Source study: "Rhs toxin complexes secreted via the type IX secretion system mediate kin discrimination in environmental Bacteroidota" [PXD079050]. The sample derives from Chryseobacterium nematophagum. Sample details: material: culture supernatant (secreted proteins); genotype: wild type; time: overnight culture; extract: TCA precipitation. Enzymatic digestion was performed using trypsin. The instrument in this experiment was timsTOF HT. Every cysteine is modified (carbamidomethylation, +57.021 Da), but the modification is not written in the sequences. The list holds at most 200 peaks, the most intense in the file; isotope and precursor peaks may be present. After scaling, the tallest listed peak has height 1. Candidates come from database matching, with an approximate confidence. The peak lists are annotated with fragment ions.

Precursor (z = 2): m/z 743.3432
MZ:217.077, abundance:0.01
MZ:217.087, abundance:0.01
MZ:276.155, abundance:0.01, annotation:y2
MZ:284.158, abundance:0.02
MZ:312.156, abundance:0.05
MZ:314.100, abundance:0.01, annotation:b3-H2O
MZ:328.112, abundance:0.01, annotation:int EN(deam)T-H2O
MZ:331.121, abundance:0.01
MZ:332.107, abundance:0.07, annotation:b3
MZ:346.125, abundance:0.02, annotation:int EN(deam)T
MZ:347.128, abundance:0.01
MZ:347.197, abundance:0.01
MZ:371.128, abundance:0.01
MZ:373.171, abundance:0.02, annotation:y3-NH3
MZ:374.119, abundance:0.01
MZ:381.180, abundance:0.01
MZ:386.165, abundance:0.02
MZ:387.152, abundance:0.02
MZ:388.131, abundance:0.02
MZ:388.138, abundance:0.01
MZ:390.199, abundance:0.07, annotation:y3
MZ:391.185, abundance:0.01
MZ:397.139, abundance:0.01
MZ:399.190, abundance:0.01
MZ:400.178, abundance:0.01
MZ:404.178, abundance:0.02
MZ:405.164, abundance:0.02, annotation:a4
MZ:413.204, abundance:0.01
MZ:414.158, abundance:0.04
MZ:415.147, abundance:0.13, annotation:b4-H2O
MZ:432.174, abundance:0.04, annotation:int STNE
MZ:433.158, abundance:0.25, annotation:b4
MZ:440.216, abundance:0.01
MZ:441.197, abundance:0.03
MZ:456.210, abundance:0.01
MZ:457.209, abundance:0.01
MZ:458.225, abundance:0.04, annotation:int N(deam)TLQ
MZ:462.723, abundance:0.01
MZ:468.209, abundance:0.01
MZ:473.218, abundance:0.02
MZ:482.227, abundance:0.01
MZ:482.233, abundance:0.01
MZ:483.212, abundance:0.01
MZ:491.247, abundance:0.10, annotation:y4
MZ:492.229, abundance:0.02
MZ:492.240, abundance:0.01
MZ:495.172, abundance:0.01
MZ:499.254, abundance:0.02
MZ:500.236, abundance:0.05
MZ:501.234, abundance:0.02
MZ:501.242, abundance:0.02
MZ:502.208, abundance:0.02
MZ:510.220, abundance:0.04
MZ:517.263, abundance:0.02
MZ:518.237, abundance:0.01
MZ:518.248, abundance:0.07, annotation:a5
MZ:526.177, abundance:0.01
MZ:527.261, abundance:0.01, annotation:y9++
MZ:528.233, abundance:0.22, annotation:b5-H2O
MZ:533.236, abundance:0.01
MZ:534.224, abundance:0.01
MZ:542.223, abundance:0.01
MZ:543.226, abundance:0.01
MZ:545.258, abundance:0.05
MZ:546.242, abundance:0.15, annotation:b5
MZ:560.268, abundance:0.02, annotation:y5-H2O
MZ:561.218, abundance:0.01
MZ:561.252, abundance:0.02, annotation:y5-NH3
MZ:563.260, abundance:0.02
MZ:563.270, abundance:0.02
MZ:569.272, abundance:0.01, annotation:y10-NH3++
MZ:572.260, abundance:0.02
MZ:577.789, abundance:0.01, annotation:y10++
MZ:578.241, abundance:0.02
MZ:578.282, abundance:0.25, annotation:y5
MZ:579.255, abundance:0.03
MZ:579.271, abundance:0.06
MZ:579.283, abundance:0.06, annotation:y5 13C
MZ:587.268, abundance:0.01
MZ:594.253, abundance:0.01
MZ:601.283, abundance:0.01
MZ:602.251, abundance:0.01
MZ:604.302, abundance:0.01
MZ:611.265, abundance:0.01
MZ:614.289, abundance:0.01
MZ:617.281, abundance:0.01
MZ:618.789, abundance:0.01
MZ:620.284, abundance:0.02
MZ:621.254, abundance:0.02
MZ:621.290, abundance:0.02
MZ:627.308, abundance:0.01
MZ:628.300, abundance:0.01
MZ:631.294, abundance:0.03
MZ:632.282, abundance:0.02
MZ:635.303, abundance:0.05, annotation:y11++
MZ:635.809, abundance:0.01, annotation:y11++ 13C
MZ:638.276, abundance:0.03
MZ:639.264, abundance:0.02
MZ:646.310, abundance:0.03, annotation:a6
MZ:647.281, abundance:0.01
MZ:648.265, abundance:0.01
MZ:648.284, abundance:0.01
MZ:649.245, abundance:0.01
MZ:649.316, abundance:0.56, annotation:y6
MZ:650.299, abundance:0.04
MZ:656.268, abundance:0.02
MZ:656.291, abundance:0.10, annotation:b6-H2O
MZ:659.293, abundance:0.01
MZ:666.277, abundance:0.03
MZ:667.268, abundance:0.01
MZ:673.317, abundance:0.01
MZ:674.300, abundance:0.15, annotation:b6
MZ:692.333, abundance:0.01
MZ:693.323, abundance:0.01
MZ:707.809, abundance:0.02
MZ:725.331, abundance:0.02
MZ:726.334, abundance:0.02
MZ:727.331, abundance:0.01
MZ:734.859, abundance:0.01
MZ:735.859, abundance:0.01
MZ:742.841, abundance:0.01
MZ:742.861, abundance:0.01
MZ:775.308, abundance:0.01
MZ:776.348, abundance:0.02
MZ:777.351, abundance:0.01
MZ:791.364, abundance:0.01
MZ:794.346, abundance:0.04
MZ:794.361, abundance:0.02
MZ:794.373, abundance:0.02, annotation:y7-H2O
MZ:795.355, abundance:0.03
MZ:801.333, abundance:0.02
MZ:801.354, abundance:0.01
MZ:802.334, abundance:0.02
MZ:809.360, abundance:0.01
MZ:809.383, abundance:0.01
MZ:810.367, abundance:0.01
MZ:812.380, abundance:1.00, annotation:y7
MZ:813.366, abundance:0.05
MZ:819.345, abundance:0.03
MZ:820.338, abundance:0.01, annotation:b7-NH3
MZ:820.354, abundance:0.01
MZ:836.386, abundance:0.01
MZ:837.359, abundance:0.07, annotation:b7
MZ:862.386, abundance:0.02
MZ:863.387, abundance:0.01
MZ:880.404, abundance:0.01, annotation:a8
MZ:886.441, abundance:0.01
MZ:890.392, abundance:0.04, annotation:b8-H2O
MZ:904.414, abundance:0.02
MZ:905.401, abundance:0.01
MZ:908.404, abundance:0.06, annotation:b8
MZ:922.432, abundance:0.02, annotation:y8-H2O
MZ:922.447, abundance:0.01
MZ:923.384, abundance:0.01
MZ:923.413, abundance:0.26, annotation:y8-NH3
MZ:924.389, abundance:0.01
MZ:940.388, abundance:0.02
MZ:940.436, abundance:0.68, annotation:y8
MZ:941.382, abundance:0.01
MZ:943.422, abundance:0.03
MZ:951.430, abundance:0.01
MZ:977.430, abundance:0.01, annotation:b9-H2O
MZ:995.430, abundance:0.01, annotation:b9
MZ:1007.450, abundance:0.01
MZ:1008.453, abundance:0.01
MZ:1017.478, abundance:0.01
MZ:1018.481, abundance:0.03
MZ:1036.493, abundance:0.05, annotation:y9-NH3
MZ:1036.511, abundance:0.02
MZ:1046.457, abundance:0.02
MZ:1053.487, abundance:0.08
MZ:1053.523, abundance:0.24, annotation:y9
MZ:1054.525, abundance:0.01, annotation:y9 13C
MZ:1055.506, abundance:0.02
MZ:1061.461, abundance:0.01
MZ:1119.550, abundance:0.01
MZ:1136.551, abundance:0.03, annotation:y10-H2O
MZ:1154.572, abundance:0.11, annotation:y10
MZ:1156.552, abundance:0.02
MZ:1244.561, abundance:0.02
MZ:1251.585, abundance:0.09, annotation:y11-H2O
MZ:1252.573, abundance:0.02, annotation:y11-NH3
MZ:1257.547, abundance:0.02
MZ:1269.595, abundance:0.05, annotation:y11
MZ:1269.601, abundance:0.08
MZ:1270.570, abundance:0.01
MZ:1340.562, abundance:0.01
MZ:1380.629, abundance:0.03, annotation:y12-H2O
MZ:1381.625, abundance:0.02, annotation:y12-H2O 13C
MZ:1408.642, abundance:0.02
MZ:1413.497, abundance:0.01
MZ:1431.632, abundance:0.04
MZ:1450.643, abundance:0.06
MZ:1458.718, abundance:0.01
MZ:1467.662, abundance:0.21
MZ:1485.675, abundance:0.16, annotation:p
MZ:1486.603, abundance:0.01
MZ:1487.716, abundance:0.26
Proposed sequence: SEN(deam)TLQYASTNEK
Conf.: high
Modified residues: deamidation on N3
Calculated mass: 1484.6631 Da
Share of listed intensity explained: 64%
From protein: DUF4377 domain-containing protein (D1632_09285, A0A3M7LDV6)
Location: 28-40
Organism: Chryseobacterium nematophagum
Neutral mass: 1484.672 Da